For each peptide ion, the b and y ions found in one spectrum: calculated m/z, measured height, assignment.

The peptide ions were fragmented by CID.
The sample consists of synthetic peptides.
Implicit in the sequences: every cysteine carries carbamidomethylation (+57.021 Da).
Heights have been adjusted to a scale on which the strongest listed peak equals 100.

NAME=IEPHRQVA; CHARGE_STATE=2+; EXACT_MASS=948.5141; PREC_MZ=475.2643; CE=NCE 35
* 243.134 ... 8 (b2)
* 305.675 ... 2 (y5²⁺)
* 354.201 ... 100 (y6²⁺)
* 381.206 ... 2 (b6²⁺)
* 418.722 ... 2 (y7²⁺)
* 430.741 ... 16 (b7²⁺)
* 610.342 ... 1 (y5)
* 707.395 ... 24 (y6)

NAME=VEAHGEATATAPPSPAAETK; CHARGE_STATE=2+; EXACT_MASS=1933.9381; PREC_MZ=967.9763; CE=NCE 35
* 377.203 ... 1 (y3)
* 437.214 ... 3 (b4)
* 494.236 ... 1 (b5)
* 616.330 ... 10 (y6)
* 623.278 ... 4 (b6)
* 694.315 ... 6 (b7)
* 703.362 ... 2 (y7)
* 721.362 ... 2 (y15²⁺)
* 795.363 ... 4 (b8)
* 800.415 ... 6 (y8)
* 818.402 ... 7 (y17²⁺)
* 844.400 ... 2 (b18²⁺)
* 853.921 ... 11 (y18²⁺)
* 866.400 ... 7 (b9)
* 897.468 ... 100 (y9)
* 1038.485 ... 58 (b11)
* 1069.552 ... 18 (y11)
* 1135.538 ... 3 (b12)
* 1140.589 ... 10 (y12)
* 1232.591 ... 3 (b13)
* 1241.637 ... 8 (y13)
* 1312.674 ... 9 (y14)
* 1319.623 ... 6 (b14)
* 1441.717 ... 4 (y15)
* 1487.713 ... 1 (b16)
* 1498.738 ... 9 (y16)
* 1558.750 ... 1 (b17)
* 1687.792 ... 5 (b18)

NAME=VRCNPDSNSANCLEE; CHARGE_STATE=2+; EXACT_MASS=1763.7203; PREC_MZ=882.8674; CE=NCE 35
* 277.103 ... 1 (y2)
* 390.187 ... 3 (y3)
* 416.207 ... 2 (b3)
* 530.250 ... 22 (b4)
* 550.218 ... 9 (y4)
* 551.241 ... 2 (b10²⁺)
* 608.262 ... 3 (b11²⁺)
* 627.303 ... 3 (b5)
* 664.261 ... 11 (y5)
* 688.278 ... 15 (b12²⁺)
* 735.298 ... 13 (y6)
* 742.330 ... 24 (b6)
* 744.820 ... 22 (b13²⁺)
* 809.341 ... 100 (b14²⁺)
* 822.330 ... 9 (y7)
* 829.362 ... 12 (b7)
* 833.333 ... 2 (y14²⁺)
* 936.373 ... 5 (y8)
* 943.405 ... 26 (b8)
* 1023.405 ... 11 (y9)
* 1030.437 ... 14 (b9)
* 1101.474 ... 36 (b10)
* 1138.432 ... 1 (y10)
* 1215.517 ... 26 (b11)
* 1235.484 ... 19 (y11)
* 1349.527 ... 2 (y12)
* 1375.548 ... 12 (b12)
* 1488.632 ... 17 (b13)
* 1509.558 ... 4 (y13)

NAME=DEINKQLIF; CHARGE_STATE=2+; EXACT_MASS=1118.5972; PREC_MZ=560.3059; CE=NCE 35
* 166.086 ... 5 (y1)
* 245.077 ... 4 (b2)
* 279.170 ... 7 (y2)
* 358.161 ... 3 (b3)
* 421.224 ... 15 (b7²⁺)
* 438.271 ... 3 (y7²⁺)
* 472.204 ... 2 (b4)
* 477.766 ... 100 (b8²⁺)
* 520.313 ... 2 (y4)
* 600.299 ... 3 (b5)
* 648.408 ... 2 (y5)
* 728.357 ... 3 (b6)
* 762.451 ... 5 (y6)
* 841.441 ... 30 (b7)
* 875.535 ... 4 (y7)
* 954.525 ... 28 (b8)

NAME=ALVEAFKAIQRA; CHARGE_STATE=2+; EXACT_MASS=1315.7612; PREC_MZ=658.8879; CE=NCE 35
* 246.156 ... 1 (y2)
* 284.197 ... 9 (b3)
* 343.719 ... 4 (y6²⁺)
* 374.215 ... 18 (y3)
* 413.239 ... 11 (b4)
* 452.772 ... 18 (y8²⁺)
* 472.284 ... 3 (b9²⁺)
* 484.277 ... 12 (b5)
* 487.299 ... 43 (y4)
* 517.293 ... 14 (y9²⁺)
* 536.313 ... 2 (b10²⁺)
* 558.336 ... 100 (y5)
* 566.827 ... 72 (y10²⁺)
* 614.364 ... 68 (b11²⁺)
* 623.369 ... 52 (y11²⁺)
* 631.345 ... 20 (b6)
* 686.431 ... 51 (y6)
* 759.440 ... 3 (b7)
* 830.477 ... 15 (b8)
* 833.499 ... 54 (y7)
* 904.536 ... 36 (y8)
* 943.561 ... 8 (b9)
* 1033.579 ... 29 (y9)
* 1132.647 ... 8 (y10)

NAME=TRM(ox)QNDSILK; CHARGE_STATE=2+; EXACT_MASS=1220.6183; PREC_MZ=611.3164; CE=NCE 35
* 258.156 ... 5 (b2)
* 260.197 ... 37 (y2)
* 373.281 ... 5 (y3)
* 381.664 ... 3 (b6²⁺)
* 405.191 ... 2 (b3)
* 409.224 ... 1 (y7²⁺)
* 425.180 ... 10 (b7²⁺)
* 460.313 ... 100 (y4)
* 481.722 ... 16 (b8²⁺)
* 482.742 ... 5 (y8²⁺)
* 533.250 ... 5 (b4)
* 538.264 ... 13 (b9²⁺)
* 560.793 ... 3 (y9²⁺)
* 575.340 ... 10 (y5)
* 647.293 ... 4 (b5)
* 689.383 ... 5 (y6)
* 762.320 ... 85 (b6)
* 817.441 ... 3 (y7)
* 849.352 ... 16 (b7)
* 962.436 ... 71 (b8)
* 964.477 ... 10 (y8)
* 1075.520 ... 59 (b9)

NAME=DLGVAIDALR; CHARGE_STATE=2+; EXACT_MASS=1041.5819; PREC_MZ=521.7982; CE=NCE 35
* 175.119 ... 3 (y1)
* 229.118 ... 11 (b2)
* 286.140 ... 18 (b3)
* 288.203 ... 5 (y2)
* 359.240 ... 6 (y3)
* 385.208 ... 44 (b4)
* 407.743 ... 5 (y8²⁺)
* 456.245 ... 22 (b5)
* 464.285 ... 2 (y9²⁺)
* 474.267 ... 17 (y4)
* 569.329 ... 12 (b6)
* 587.351 ... 26 (y5)
* 658.388 ... 100 (y6)
* 684.356 ... 2 (b7)
* 755.393 ... 3 (b8)
* 757.457 ... 6 (y7)
* 814.478 ... 31 (y8)
* 868.477 ... 4 (b9)

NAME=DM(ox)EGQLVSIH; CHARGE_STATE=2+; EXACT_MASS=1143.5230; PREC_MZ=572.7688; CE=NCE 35
* 263.070 ... 16 (b2)
* 269.161 ... 5 (y2)
* 356.193 ... 100 (y3)
* 392.112 ... 17 (b3)
* 441.738 ... 5 (y8²⁺)
* 449.134 ... 11 (b4)
* 455.261 ... 37 (y4)
* 515.255 ... 11 (y9²⁺)
* 577.192 ... 1 (b5)
* 690.276 ... 26 (b6)
* 696.404 ... 10 (y6)
* 753.425 ... 35 (y7)
* 789.345 ... 82 (b7)
* 876.377 ... 4 (b8)
* 882.468 ... 52 (y8)
* 989.461 ... 5 (b9)

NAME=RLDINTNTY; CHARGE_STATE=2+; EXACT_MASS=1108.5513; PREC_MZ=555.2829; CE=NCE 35
* 182.081 ... 15 (y1)
* 283.129 ... 16 (y2)
* 357.201 ... 2 (b6²⁺)
* 385.219 ... 2 (b3)
* 397.172 ... 3 (y3)
* 414.222 ... 2 (b7²⁺)
* 464.746 ... 100 (b8²⁺)
* 498.303 ... 13 (b4)
* 612.346 ... 15 (b5)
* 713.394 ... 10 (b6)
* 827.437 ... 25 (b7)
* 928.485 ... 46 (b8)

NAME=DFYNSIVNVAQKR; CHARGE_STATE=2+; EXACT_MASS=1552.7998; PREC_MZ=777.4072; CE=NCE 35
* 263.103 ... 7 (b2)
* 303.214 ... 6 (y2)
* 407.748 ... 3 (y7²⁺)
* 426.166 ... 6 (b3)
* 431.272 ... 11 (y3)
* 464.290 ... 1 (y8²⁺)
* 502.310 ... 35 (y4)
* 507.806 ... 6 (y9²⁺)
* 540.209 ... 6 (b4)
* 564.828 ... 20 (y10²⁺)
* 601.378 ... 13 (y5)
* 627.241 ... 16 (b5)
* 646.359 ... 39 (y11²⁺)
* 715.421 ... 64 (y6)
* 719.894 ... 58 (y12²⁺)
* 740.325 ... 5 (b6)
* 814.489 ... 100 (y7)
* 839.393 ... 4 (b7)
* 927.573 ... 34 (y8)
* 953.436 ... 2 (b8)
* 1014.605 ... 36 (y9)
* 1052.505 ... 10 (b9)
* 1123.542 ... 3 (b10)
* 1128.648 ... 23 (y10)
* 1251.600 ... 1 (b11)
* 1291.712 ... 5 (y11)

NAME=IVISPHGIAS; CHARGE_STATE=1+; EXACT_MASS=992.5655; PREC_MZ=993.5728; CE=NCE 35
* 290.171 ... 1 (y3)
* 484.251 ... 11 (y5)
* 581.304 ... 34 (y6)
* 647.388 ... 15 (b6)
* 668.336 ... 16 (y7)
* 704.409 ... 26 (b7)
* 781.420 ... 14 (y8)
* 817.493 ... 100 (b8)
* 880.489 ... 1 (y9)
* 888.530 ... 99 (b9)

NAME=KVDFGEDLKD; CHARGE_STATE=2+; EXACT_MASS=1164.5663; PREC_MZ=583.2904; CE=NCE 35
* 228.171 ... 3 (b2)
* 262.140 ... 10 (y2)
* 343.198 ... 15 (b3)
* 375.224 ... 52 (y3)
* 469.709 ... 1 (y8²⁺)
* 490.266 ... 12 (b4)
* 516.772 ... 5 (b9²⁺)
* 547.287 ... 3 (b5)
* 619.293 ... 2 (y5)
* 676.330 ... 21 (b6)
* 791.357 ... 100 (b7)
* 823.383 ... 30 (y7)
* 904.441 ... 78 (b8)
* 938.410 ... 34 (y8)
* 1032.536 ... 2 (b9)
* 1037.479 ... 26 (y9)

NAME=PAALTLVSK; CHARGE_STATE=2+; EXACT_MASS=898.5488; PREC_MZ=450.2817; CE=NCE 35
* 147.113 ... 4 (y1)
* 169.097 ... 28 (b2)
* 234.145 ... 14 (y2)
* 240.134 ... 22 (b3)
* 333.213 ... 7 (y3)
* 353.218 ... 10 (b4)
* 547.345 ... 33 (y5)
* 567.350 ... 8 (b6)
* 660.429 ... 28 (y6)
* 666.419 ... 5 (b7)
* 731.466 ... 100 (y7)
* 753.451 ... 3 (b8)
* 802.503 ... 37 (y8)

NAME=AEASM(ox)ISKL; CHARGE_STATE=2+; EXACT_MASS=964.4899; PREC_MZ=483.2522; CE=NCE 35
* 201.087 ... 47 (b2)
* 260.197 ... 30 (y2)
* 272.124 ... 11 (b3)
* 304.178 ... 2 (y5²⁺)
* 347.229 ... 27 (y3)
* 359.156 ... 4 (b4)
* 383.212 ... 10 (y7²⁺)
* 417.705 ... 84 (b8²⁺)
* 447.734 ... 6 (y8²⁺)
* 460.313 ... 53 (y4)
* 506.192 ... 20 (b5)
* 607.348 ... 7 (y5)
* 619.276 ... 33 (b6)
* 694.380 ... 29 (y6)
* 706.308 ... 60 (b7)
* 765.417 ... 100 (y7)
* 834.403 ... 68 (b8)
* 894.460 ... 1 (y8)